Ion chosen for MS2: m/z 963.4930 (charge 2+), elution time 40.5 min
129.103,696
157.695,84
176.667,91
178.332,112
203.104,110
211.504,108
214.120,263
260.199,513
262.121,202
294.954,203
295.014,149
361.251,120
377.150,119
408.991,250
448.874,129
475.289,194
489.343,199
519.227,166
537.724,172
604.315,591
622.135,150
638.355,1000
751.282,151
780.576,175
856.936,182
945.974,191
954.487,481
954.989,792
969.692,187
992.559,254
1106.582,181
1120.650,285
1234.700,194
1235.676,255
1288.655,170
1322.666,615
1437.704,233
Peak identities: y2 +LK = 260.199; y3 +T = 361.251; y4 +N = 475.289; y5 +Y = 638.355; y9 = 992.559; y10 +N = 1106.582; y12 +SE = 1322.666; y13 +D = 1437.704; b5 = 604.315; y1-H2O = 129.103; precursor-H2O^2 = 954.487; precursor-NH3^2 = 954.989; internal VN = 214.120; internal NF = 262.121; internal NFD = 377.150
Peptide matches:
  KVNFDSENGPTVYNTLK (confidence 99%)
Mods: none
Formula: C85H132N22O29
Monoisotopic mass: 1924.9531 Da
Mass error: +9.5 ppm
Intensity explained: 63%
From protein: Protein tyrosine phosphatase domain-containing protein 1 (PTPDC1, A2A3K4)
Taxon: Homo sapiens

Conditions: Biological source: Homo sapiens. Dissociation method: HCD.